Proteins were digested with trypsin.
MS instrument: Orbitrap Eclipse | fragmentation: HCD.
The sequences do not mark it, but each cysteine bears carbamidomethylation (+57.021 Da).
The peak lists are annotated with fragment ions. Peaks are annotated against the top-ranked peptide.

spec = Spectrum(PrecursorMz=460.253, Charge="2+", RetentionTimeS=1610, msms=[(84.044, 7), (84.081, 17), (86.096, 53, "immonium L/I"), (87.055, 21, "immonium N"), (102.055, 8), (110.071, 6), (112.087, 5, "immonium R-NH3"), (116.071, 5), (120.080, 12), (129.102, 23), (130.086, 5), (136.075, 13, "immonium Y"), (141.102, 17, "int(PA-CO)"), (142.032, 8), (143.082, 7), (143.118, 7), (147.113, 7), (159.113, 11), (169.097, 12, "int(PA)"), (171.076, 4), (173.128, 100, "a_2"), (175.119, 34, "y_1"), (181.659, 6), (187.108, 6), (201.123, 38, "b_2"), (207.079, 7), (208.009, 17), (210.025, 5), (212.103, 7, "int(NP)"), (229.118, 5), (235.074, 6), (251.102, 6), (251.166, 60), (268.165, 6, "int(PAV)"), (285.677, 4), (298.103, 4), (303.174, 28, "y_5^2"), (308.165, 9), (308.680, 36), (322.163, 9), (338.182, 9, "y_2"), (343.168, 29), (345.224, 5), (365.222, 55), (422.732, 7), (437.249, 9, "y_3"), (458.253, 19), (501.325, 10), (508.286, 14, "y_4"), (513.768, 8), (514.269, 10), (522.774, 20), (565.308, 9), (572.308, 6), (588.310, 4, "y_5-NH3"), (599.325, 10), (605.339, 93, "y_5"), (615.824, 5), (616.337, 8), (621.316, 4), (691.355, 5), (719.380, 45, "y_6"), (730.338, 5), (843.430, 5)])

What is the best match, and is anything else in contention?
SLNPAVYR - firm

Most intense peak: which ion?
m/z 173.128 is a_2: the first 2 residues (SL), charge 1+, minus CO.

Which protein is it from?
OTU domain-containing protein 4 (Otud4, B2RRE7), residues 248 to 255.

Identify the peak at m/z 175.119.
At m/z 175.119 the ion is y_1, which denotes the last residue (R), charge 1+.

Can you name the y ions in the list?
y1, y2, y3, y4, y5 and y6.